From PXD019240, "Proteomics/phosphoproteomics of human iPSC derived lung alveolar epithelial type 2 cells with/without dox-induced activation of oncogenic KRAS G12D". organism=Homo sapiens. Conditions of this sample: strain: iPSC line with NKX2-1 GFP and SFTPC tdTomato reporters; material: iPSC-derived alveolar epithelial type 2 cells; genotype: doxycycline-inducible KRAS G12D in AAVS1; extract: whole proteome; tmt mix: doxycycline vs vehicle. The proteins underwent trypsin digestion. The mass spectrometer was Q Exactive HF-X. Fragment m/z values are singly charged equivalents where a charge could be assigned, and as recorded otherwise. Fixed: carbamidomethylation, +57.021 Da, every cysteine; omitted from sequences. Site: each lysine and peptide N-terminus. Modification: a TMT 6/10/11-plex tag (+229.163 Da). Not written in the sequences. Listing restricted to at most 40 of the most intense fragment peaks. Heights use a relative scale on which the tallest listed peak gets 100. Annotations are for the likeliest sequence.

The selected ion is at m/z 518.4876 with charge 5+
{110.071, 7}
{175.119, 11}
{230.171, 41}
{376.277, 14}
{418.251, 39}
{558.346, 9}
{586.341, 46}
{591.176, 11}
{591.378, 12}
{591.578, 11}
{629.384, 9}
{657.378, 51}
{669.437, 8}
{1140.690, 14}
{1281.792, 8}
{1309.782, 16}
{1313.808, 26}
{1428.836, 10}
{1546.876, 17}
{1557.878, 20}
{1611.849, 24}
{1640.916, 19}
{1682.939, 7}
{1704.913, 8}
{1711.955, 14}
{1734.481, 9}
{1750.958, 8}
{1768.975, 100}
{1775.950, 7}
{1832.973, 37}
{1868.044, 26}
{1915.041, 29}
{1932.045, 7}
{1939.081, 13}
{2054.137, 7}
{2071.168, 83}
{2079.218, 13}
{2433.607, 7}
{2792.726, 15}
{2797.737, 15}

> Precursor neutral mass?
The neutral mass is 2587.402 Da, from (m/z − 1.00728) × 5.

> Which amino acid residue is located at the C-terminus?
Arginine (R).

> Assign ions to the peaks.
| m/z | ion |
|---|---|
| 175.119 | y1 +R |
| 669.437 | y3 +HK |
| 1313.808 | y7 |
| 1428.836 | y8 +D |
| 1557.878 | y9 +E |
| 1704.913 | y10 +M(ox) |
| 1775.950 | y11 +A |
| 1832.973 | y12 +G |
| 1932.045 | y13 +V |
| 418.251 | b2 +ST |
| 586.341 | b4 +PA |
| 657.378 | b5 +A |
| 1640.916 | y10-CH4SO |
| 1711.955 | y11-CH4SO |
| 1768.975 | y12-CH4SO |
| 1868.044 | y13-CH4SO |
| 1939.081 | y14-CH4SO |
| 558.346 | a4 |
| 629.384 | a5 |
| 110.071 | H immonium |
| 230.171 | whole tag |

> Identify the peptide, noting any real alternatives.
STPAAVGAM(ox)EDKSAEHKR (99%)

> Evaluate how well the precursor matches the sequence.
The error is +0.8 ppm, given a calculated m/z of 518.4872.

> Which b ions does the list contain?
b2, b4 and b5.

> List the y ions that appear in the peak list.
y1, y3, y7, y8, y9, y10, y11, y12 and y13.